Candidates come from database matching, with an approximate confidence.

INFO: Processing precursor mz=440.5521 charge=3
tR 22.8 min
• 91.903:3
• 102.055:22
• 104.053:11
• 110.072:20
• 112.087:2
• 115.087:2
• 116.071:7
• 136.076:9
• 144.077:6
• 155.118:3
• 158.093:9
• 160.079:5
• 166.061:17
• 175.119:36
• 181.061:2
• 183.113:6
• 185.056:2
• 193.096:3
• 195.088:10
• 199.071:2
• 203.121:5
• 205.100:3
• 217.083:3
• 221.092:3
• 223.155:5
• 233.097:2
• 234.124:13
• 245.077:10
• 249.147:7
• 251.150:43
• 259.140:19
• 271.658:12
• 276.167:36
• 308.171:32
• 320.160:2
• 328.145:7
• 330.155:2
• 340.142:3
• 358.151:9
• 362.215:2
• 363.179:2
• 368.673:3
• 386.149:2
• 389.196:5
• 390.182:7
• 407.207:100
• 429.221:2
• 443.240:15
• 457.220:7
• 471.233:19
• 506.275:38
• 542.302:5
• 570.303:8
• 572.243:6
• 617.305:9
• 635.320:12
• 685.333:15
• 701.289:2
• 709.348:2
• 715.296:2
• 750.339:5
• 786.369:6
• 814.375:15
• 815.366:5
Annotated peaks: 407.207 -> y3, 251.150 -> b2, 506.275 -> y4, 276.167 -> y2, 175.119 -> y1, 308.171 -> b3, 102.055 -> immonium E, 110.072 -> immonium H, 259.140 -> y2-NH3, 471.233 -> b4, 443.240 -> a4, 814.375 -> b7, 685.333 -> b6, 635.320 -> y5, 104.053 -> immonium M, 195.088 -> internal HG, 245.077 -> internal DE, 158.093 -> y1-NH3, 617.305 -> y5-H2O, 358.151 -> internal HGY, 136.076 -> immonium Y, 570.303 -> b5, 457.220 -> b8(2+), 390.182 -> y3-NH3, 389.196 -> y3-H2O, 750.339 -> y6, 223.155 -> a2, 205.100 -> internal MT-CO, 217.083 -> internal DE-CO, 221.092 -> internal GY, 193.096 -> internal GY-CO, 320.160 -> internal GYV, 112.087 -> immonium R-NH3, 233.097 -> internal MT
Candidate: IHGYVDEVMTR, very high
Modifications: none
Chemical formula: C57H90N16O18S
Matched intensity: 79%
Bonds covered: 9 of 10
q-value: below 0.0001
Observed mass: 1318.634 Da
Stretches of unproven order: I1-H2

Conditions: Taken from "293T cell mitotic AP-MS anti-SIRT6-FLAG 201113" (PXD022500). Organism of origin: Homo sapiens. Experimental condition: strain: HEK293T; material: cells; treatment: paclitaxel (mitotic arrest); time: mitosis; medium: DMEM with 10% fetal bovine serum; extract: anti-FLAG immunoprecipitation, in-gel digest. Proteolytic enzyme: trypsin. Spectra were recorded on Q Exactive HF using HCD fragmentation.